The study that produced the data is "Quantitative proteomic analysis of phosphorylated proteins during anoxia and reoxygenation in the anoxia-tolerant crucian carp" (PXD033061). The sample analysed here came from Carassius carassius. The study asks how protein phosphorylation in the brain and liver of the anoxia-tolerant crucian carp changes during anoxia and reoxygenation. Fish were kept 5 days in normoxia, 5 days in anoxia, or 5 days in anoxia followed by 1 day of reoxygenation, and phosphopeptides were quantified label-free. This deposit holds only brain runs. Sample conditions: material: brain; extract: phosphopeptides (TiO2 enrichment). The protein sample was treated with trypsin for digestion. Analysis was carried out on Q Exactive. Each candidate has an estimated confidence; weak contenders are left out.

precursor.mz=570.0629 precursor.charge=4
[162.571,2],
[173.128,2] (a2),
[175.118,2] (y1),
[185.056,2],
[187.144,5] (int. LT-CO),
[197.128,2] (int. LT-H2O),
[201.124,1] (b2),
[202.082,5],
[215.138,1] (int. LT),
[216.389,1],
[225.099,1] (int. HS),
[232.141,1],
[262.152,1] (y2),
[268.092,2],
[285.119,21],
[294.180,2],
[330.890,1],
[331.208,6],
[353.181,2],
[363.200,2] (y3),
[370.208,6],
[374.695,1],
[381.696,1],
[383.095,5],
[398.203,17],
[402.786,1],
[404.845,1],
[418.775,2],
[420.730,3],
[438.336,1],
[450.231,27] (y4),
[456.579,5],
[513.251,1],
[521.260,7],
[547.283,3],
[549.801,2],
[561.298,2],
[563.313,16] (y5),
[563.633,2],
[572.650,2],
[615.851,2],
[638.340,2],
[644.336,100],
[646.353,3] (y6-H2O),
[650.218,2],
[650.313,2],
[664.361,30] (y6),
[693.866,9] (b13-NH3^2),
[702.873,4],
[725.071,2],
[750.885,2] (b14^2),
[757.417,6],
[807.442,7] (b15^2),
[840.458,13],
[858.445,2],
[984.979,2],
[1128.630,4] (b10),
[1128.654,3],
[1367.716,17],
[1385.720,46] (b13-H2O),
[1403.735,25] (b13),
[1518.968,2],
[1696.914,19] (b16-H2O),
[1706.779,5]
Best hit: LSLHSSPRHLTSSPITLSTSR
Conf.: 99%
Chemical formula: C97H165N31O32; Theoretical neutral mass: 2276.2237 Da; Precursor error: -0.5 ppm; Intensity explained: 43%; Backbone bonds with an ion: 10 of 20; Stretches of unproven order: L1-S2, L3-L10, T11-S13